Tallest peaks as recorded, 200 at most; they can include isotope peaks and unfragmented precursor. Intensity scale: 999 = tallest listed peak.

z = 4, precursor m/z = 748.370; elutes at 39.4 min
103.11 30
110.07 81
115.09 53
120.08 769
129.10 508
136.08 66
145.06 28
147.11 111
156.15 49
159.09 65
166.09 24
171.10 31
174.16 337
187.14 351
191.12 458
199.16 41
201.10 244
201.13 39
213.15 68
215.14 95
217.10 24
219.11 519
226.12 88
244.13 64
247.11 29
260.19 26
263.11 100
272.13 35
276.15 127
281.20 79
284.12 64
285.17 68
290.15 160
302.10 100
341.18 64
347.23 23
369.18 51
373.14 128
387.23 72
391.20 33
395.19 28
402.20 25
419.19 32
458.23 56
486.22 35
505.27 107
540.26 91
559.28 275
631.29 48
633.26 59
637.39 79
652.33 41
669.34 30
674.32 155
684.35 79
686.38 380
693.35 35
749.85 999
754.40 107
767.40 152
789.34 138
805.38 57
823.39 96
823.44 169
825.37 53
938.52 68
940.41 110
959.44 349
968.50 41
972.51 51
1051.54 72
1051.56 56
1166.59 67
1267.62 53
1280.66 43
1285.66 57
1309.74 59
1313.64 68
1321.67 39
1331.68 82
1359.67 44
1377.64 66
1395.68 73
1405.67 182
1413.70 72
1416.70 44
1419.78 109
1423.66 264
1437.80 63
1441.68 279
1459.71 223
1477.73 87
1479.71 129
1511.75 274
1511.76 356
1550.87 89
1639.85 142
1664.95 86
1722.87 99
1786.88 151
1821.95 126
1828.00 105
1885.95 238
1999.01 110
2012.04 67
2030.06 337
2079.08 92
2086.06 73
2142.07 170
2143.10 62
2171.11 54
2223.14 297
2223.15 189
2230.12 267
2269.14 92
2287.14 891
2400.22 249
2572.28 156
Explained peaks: 110.07 -> immonium H, 120.08 -> immonium F, 129.10 -> y1-H2O, 145.06 -> GS internal, 147.11 -> y1, 191.12 -> a2, 201.10 -> b2-H2O, 219.11 -> b2, 226.12 -> PQ internal, 247.11 -> VM[Oxidation] internal, 260.19 -> y2, 272.13 -> AAE internal, 290.15 -> b3, 347.23 -> y3, 373.14 -> AEGD internal, 391.20 -> a4, 419.19 -> b4, 686.38 -> y6, 823.44 -> y7, 1051.56 -> y9, 1166.59 -> y10, 1267.62 -> y11, 1479.71 -> b15, 1511.75 -> y13, 1639.85 -> y14, 1786.88 -> y15, 1821.95 -> y16-CH4SO, 1885.95 -> y16, 1999.01 -> y17, 2079.08 -> y19-CH4SO, 2086.06 -> y18, 2143.10 -> y19, 2223.14 -> y21-CH4SO, 2230.12 -> y20, 2269.14 -> y21-H2O, 2287.14 -> y21, 2400.22 -> y22, 2572.28 -> y24
Putative peptide: FAAEGDIGSGSIVM[Oxidation]KPFTDLDHPQNSIK (confident)
Modifications: oxidation on M14; Molecular formula: C131H204N34O44S; Monoisotopic mass: 2989.4491 Da; Explained intensity: 45%; Bonds covered: 21 of 27; Residues the ladder does not order: F1-A2, G5-D6, P16-F17, L20-D21, P23-N25

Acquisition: The proteins had been digested by trypsin.